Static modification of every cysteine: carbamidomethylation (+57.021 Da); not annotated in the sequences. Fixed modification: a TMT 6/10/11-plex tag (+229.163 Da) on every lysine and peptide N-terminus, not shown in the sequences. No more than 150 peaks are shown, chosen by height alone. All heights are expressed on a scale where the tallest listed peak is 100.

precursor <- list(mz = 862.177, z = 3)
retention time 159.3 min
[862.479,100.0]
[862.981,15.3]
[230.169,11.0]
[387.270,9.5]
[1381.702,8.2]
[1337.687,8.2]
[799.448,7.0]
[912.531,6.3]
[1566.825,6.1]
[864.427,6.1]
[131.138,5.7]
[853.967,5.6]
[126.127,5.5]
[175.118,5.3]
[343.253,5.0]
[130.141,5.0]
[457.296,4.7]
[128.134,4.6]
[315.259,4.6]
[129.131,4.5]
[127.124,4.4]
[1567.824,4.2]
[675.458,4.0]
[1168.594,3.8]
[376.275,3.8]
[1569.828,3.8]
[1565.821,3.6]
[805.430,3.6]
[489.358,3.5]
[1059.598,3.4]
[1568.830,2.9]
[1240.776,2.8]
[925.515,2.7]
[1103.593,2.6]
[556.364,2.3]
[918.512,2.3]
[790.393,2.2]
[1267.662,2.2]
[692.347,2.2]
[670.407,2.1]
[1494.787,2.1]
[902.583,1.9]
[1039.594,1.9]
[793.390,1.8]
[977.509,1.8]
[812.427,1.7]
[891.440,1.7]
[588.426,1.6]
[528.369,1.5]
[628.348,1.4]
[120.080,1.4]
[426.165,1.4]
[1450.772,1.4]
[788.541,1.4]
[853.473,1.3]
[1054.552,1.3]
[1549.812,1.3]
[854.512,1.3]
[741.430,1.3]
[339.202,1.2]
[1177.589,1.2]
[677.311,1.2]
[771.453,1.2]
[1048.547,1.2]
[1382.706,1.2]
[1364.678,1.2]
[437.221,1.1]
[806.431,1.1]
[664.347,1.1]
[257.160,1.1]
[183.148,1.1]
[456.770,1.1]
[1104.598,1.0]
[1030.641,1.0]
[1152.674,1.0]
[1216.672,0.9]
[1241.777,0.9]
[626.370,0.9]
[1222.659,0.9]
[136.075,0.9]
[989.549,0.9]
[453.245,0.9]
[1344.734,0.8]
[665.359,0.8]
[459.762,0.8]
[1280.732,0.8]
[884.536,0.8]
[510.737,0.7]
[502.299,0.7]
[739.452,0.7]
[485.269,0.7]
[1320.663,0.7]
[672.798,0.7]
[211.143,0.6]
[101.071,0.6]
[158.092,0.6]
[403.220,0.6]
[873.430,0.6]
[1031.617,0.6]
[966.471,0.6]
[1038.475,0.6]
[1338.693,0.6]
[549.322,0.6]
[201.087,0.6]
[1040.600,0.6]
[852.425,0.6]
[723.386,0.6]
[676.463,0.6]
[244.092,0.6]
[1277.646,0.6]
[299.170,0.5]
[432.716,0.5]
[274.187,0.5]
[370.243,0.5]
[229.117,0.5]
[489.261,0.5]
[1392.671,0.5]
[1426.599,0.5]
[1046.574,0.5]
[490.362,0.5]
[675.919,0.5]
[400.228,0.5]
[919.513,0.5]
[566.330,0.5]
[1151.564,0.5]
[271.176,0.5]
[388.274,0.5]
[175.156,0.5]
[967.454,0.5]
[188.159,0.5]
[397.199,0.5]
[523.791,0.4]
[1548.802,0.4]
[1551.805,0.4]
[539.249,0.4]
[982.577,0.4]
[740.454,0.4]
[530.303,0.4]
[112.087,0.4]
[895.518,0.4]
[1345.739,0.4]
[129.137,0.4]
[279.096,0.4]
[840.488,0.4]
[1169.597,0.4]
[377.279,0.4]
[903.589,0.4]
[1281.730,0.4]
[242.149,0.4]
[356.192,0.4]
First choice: M[Oxidation]ISDLIAGGIQPLQNLSVLK, probability 99%
Mods: oxidation on M1 | Formula: C110[13C]8H204N26[15N]2O33S | Monoisotopic mass: 2583.5075 Da | Backbone bonds with an ion: 15 of 19 | From protein: maleylacetoacetate isomerase (GSTZ1, A0ABI7ZPM4) | Location: 108-127 | Measured neutral mass: 2583.509 Da
Peak assignments:
immonium Q: 101.071
reporter: 126.127
reporter: 127.124
reporter: 128.134
reporter: 129.131
reporter: 129.137
reporter: 130.141
reporter: 131.138
intact tag: 230.169
y1: 376.275
y1 M+1: 377.279
y2: 489.358
y2 M+1: 490.362
a3: 549.322
y3: 588.426
b4-CH4SO: 628.348
a4: 664.347
y4: 675.458
y10-H2O^2+: 675.919
y4 M+1: 676.463
b4: 692.347
b5-CH4SO: 741.430
y5: 788.541
b5: 805.430
b5 M+1: 806.431
b6-CH4SO: 854.512
y6: 902.583
y6 M+1: 903.589
b6: 918.512
b6 M+1: 919.513
b8-CH4SO: 982.577
b7: 989.549
y7: 1030.641
y18-NH3^2+: 1039.594
b8: 1046.574
b9: 1103.593
b9 M+1: 1104.598
b10-CH4SO: 1152.674
b10: 1216.672
y9: 1240.776
y9 M+1: 1241.777
b11-CH4SO: 1280.732
b11-CH4SO M+1: 1281.730
b11: 1344.734
b11 M+1: 1345.739

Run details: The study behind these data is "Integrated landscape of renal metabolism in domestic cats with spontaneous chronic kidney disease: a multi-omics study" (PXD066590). This sample is of Felis catus origin. Sample conditions: material: kidney cortex. Digestion of the proteins employed trypsin. These spectra were measured on Orbitrap Fusion Lumos.